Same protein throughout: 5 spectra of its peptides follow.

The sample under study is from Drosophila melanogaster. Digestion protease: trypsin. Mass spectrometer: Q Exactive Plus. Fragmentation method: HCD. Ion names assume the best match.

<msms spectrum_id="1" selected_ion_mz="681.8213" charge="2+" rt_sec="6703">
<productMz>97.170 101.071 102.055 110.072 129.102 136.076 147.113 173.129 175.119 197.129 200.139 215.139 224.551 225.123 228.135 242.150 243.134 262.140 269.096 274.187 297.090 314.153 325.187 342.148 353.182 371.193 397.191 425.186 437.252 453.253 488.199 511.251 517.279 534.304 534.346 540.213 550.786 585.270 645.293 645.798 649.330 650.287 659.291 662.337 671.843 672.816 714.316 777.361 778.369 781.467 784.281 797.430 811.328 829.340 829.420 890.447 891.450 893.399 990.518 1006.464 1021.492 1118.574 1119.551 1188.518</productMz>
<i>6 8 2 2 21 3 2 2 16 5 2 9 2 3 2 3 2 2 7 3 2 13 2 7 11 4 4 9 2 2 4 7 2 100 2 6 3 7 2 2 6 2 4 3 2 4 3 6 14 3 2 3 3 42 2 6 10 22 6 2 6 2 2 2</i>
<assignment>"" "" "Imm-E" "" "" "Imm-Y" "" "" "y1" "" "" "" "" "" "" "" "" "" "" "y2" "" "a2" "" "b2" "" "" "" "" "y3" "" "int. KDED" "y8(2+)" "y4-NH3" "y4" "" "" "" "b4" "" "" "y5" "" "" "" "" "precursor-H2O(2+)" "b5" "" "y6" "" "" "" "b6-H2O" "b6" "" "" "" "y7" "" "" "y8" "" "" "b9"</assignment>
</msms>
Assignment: C(+125.05)LKDEDPYVR
P(correct): 0.99

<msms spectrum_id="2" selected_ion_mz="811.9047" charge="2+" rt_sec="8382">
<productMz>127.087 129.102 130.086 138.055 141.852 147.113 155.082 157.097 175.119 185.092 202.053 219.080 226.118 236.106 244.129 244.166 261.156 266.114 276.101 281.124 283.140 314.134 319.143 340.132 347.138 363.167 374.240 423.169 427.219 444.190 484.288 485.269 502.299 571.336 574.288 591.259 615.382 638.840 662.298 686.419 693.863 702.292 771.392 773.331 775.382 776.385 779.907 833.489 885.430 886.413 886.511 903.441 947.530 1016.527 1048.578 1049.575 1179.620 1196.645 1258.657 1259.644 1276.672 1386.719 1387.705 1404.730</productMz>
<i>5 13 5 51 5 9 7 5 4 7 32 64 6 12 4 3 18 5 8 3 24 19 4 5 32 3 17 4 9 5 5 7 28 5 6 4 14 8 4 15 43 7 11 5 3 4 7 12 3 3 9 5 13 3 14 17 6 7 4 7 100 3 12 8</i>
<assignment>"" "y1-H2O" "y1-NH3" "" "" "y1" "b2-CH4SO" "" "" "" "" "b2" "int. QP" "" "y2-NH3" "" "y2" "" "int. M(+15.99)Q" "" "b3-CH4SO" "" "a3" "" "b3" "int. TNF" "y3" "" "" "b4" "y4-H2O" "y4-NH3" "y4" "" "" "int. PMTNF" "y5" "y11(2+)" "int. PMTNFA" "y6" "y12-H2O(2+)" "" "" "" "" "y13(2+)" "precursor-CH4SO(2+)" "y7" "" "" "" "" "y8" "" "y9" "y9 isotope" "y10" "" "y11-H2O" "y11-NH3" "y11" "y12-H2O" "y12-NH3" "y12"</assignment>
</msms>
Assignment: AM(+15.99)QPMTNFAIQLNK
P(correct): 0.99

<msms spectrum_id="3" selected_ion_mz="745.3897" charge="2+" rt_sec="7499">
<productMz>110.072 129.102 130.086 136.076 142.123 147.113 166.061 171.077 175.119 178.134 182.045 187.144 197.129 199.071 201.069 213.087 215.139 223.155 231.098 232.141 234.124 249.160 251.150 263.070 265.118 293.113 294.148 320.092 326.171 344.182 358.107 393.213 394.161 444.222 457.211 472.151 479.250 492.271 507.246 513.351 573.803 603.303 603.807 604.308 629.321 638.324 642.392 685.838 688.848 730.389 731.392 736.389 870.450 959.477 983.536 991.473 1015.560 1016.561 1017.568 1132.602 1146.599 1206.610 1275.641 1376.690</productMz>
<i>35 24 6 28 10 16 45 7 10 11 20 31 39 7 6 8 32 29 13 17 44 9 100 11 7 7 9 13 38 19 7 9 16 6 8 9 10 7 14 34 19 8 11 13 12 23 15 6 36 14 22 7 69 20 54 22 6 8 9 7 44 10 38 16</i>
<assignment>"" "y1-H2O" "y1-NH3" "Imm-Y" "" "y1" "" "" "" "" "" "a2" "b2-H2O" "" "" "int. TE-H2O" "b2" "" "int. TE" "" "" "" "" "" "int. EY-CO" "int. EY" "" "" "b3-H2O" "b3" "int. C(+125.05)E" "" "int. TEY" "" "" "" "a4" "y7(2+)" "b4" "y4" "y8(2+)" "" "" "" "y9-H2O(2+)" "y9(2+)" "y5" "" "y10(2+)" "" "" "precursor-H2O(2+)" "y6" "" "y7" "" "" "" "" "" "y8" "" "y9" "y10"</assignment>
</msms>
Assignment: ITEYLC(+125.05)EPLRK
P(correct): 0.99

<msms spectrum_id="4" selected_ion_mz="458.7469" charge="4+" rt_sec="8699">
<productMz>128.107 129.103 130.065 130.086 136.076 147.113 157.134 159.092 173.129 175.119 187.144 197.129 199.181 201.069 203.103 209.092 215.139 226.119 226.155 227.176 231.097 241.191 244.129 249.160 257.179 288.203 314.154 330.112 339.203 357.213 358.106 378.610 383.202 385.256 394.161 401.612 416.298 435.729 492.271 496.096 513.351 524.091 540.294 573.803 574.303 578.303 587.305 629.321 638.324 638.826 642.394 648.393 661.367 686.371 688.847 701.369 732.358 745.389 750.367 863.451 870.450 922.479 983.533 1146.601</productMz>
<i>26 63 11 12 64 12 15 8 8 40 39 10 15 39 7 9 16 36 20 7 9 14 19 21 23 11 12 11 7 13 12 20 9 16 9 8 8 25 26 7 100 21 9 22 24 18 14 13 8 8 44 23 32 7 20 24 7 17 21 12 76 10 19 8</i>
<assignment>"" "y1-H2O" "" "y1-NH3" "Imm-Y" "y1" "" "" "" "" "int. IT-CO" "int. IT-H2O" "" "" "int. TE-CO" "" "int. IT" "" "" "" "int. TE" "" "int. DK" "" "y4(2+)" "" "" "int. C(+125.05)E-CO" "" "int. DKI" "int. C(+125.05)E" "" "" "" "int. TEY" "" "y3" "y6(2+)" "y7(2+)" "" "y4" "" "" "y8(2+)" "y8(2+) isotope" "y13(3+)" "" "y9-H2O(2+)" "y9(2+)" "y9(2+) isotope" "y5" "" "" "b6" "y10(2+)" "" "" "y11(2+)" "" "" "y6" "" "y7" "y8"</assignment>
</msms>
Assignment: VDKITEYLC(+125.05)EPLRK
P(correct): 0.99

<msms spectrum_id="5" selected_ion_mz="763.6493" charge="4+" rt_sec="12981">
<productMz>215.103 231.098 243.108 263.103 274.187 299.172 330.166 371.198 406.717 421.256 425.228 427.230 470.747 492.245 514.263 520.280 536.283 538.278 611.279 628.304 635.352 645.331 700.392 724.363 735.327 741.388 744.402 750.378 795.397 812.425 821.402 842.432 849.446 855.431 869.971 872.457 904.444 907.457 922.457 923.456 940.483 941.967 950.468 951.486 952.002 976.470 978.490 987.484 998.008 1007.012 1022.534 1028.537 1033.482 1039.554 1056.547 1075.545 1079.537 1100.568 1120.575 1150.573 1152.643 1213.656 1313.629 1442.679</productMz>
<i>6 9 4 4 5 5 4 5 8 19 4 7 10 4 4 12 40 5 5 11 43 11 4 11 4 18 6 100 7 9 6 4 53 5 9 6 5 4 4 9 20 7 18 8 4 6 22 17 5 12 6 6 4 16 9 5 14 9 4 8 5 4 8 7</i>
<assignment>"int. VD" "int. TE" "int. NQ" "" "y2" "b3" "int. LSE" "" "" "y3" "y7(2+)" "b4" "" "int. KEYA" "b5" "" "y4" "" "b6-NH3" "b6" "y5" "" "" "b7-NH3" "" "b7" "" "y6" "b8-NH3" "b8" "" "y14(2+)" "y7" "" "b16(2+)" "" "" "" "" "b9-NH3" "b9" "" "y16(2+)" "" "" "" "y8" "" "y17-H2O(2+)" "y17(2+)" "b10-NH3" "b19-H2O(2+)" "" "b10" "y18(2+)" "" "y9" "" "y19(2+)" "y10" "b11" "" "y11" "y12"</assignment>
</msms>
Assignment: LANQSNIAQVLSELKEYATEVDVDFVR
P(correct): 0.99
Likely co-fragmented peptide: FDVNTSAIQVLIDQVNNLER, 3+, precursor 763.40. Ions: 263.103 b2; 645.331 y5; 735.327 b7; 744.402 y6; 872.457 y7; 976.470 b9; 987.484 y8; 1075.545 b10; 1100.568 y9; 1213.656 y10

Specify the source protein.
AP complex subunit beta (AP-1-2beta, Q24253).

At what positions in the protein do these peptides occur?
VDKITEYLCEPLRK (115-128), ITEYLCEPLRK (118-128), CLKDEDPYVR (129-138), LANQSNIAQVLSELKEYATEVDVDFVR (346-372), AMQPMTNFAIQLNK (730-743).

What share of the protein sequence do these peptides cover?
65/921 residues (7%).